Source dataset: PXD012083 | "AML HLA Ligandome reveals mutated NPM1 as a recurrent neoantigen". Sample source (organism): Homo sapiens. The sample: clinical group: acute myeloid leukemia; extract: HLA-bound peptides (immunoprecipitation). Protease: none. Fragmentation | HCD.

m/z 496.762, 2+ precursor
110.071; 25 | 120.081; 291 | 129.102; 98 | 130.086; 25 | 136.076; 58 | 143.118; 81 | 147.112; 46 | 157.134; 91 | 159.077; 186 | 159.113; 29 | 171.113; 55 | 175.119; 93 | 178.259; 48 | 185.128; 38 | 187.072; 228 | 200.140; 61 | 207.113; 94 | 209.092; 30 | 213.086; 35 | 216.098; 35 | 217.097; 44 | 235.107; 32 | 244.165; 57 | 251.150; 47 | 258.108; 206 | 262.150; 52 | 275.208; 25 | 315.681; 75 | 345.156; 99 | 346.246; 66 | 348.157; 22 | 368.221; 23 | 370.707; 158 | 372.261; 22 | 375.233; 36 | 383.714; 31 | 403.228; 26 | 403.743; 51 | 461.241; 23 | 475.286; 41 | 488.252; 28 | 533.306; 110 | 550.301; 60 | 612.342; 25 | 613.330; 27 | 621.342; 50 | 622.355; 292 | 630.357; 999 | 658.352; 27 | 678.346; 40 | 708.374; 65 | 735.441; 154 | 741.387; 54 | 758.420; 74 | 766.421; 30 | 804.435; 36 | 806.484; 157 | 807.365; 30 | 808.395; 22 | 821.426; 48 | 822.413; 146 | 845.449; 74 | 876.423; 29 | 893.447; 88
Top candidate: FSQPGTISR (prob. 99%)
Elemental formula: C43H69N13O14 | Intensity explained: 48% | Backbone bonds with an ion: 7 of 8 | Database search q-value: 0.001 | Protein match: Histone-lysine N-methyltransferase 2C (KMT2C, Q8NEZ4) | Position in protein: 2116-2124 | Neutral mass: 991.509 Da
Annotated peaks: y6 = 630.357 | immonium F = 120.081 | internal-GT = 159.077 | y7-H2O²⁺ = 370.707 | y5 = 533.306 | b3-H2O = 345.156 | a2 = 207.113 | y1 = 175.119 | y6²⁺ = 315.681 | y8 = 845.449 | y7 = 758.420 | y7-NH3 = 741.387 | y2 = 262.150 | b2-H2O = 217.097 | y3 = 375.233 | internal-SQ = 216.098 | b2 = 235.107 | p-NH3²⁺ = 488.252 | y6-NH3 = 613.330 | y6-H2O = 612.342